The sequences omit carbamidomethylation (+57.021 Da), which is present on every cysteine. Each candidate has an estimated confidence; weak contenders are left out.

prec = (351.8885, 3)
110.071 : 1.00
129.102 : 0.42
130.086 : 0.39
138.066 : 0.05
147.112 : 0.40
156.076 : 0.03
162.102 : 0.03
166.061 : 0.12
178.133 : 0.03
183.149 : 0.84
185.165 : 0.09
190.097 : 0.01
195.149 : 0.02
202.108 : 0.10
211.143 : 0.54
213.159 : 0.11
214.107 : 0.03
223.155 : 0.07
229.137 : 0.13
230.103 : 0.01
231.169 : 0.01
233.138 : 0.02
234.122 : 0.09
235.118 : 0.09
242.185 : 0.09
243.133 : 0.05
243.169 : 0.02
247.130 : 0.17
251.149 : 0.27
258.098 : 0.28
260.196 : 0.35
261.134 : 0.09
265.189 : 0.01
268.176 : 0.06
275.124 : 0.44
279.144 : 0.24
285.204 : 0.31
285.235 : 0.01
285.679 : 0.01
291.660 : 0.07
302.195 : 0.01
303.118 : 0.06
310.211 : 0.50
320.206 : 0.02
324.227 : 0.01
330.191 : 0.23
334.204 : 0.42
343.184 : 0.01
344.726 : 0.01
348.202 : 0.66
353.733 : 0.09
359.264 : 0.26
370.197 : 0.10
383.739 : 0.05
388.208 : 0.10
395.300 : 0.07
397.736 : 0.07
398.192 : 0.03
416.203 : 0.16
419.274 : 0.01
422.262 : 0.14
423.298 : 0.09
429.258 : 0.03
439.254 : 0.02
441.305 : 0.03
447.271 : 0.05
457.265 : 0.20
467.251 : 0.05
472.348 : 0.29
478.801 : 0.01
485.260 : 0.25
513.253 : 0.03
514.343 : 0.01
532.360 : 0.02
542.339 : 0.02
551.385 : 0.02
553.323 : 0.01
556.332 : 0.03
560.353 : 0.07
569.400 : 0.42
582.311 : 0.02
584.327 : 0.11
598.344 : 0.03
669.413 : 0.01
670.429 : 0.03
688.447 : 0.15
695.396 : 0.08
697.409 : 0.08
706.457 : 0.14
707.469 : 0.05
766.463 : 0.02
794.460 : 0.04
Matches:
1. PIHHPLVLK (prob. 0.99)
Theoretical neutral mass: 1052.6495 Da; Matched intensity: 75%; Protein: Uncharacterized protein C12orf50 (C12orf50, Q8NA57); Position in protein: 75-83; Protein's organism: Homo sapiens; Neutral mass: 1052.644 Da; Order taken from the database: none
Peak identities: 110.071 is imm(H); 129.102 is y1-H2O; 130.086 is y1-NH3; 147.112 is y1; 183.149 is a2; 185.165 is LV-CO internal; 211.143 is b2; 213.159 is LV internal; 223.155 is IH-CO internal; 235.118 is HP internal; 242.185 is y2-H2O; 243.133 is b4²⁺; 243.169 is y2-NH3; 247.130 is HH-CO internal; 251.149 is IH internal; 260.196 is y2; 275.124 is HH internal; 285.204 is y5²⁺; 291.660 is b5²⁺; 310.211 is PLV internal; 320.206 is a3; 330.191 is b3-H2O; 348.202 is b3; 353.733 is y6²⁺; 359.264 is y3; 388.208 is IHH internal; 397.736 is b7²⁺; 422.262 is y7²⁺; 423.298 is PLVL internal; 447.271 is HPLV internal; 457.265 is a4; 467.251 is b4-H2O; 472.348 is y4; 478.801 is y8²⁺; 485.260 is b4; 569.400 is y5; 582.311 is b5; 695.396 is b6; 706.457 is y6; 794.460 is b7

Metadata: Sample organism: Homo sapiens. The peptides come from proteins digested with trypsin. Spectra were acquired by HCD fragmentation.